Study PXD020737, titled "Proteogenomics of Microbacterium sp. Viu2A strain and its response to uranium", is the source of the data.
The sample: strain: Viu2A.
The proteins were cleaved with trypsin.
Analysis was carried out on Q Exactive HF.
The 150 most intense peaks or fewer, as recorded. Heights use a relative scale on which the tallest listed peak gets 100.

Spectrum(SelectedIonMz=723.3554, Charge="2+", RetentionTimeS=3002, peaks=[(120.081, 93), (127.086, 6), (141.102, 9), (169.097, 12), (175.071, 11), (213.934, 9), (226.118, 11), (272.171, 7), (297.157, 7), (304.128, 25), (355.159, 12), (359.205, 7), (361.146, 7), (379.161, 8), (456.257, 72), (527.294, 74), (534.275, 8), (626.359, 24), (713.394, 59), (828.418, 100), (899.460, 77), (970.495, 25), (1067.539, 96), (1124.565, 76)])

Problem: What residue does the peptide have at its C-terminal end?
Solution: R, arginine.

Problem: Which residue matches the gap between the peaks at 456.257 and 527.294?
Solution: The gap is 71.037, which matches alanine (A), residue mass 71.037.

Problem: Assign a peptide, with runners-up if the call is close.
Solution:
1) SSFGPAADSVAPSPR | very high, 99%

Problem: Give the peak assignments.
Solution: 828.418 = y8, 1067.539 = y11, 120.081 = imm. F, 899.460 = y9, 1124.565 = y12, 527.294 = y5, 456.257 = y4, 713.394 = y7, 304.128 = b3-H2O, 970.495 = y10, 626.359 = y6, 169.097 = internal PA, 355.159 = internal PAAD, 226.118 = internal GPA, 175.071 = b2, 141.102 = internal PA-CO, 534.275 = y11^2, 379.161 = b4, 359.205 = y3, 272.171 = y2, 361.146 = b4-H2O, 297.157 = internal GPAA